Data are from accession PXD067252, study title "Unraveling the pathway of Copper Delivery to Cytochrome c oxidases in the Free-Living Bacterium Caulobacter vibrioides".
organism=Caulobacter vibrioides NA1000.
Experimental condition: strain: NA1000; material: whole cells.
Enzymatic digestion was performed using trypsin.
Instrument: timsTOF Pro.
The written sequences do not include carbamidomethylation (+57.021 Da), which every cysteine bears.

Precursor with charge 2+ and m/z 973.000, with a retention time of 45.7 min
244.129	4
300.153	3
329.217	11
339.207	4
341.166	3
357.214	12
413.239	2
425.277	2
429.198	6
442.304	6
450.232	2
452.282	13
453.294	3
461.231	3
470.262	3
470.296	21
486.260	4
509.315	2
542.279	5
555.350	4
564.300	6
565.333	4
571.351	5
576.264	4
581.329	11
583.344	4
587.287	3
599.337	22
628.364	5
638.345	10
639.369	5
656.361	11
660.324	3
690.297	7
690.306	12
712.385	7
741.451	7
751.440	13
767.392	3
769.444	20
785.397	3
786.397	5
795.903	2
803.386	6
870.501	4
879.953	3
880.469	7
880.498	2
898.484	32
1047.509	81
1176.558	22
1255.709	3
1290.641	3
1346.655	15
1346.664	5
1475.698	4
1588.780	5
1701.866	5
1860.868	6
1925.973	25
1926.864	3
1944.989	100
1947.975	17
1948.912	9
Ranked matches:
  SVGLLEGLEPFINDDQAK [0.99]
PTMs: none
Formula: C86H137N21O30
From protein: Metal-dependent hydrolase (CCNA_02012, A0A0H3C8R5)
Position in protein: 273-290
Species: Caulobacter vibrioides
Observed mass: 1943.985 Da
Residues the ladder does not order: S1-V2, P10-F11, D15-K18
Fragment annotation:
461.231 → y4+
576.264 → y5+
690.306 → y6+
803.386 → y7+
1047.509 → y9+
1176.558 → y10+
1346.655 → y12+
1475.698 → y13+
1588.780 → y14+
1701.866 → y15+
879.953 → y16++
244.129 → b3+
357.214 → b4+
470.296 → b5+
599.337 → b6+
656.361 → b7+
769.444 → b8+
898.484 → b9+
452.282 → b5-H2O+
581.329 → b6-H2O+
638.345 → b7-H2O+
751.440 → b8-H2O+
880.469 → b9-H2O+
329.217 → a4+
442.304 → a5+
628.364 → a7+
741.451 → a8+
1944.989 → prec+
300.153 → LEG internal
413.239 → GLLE internal
429.198 → EGLE internal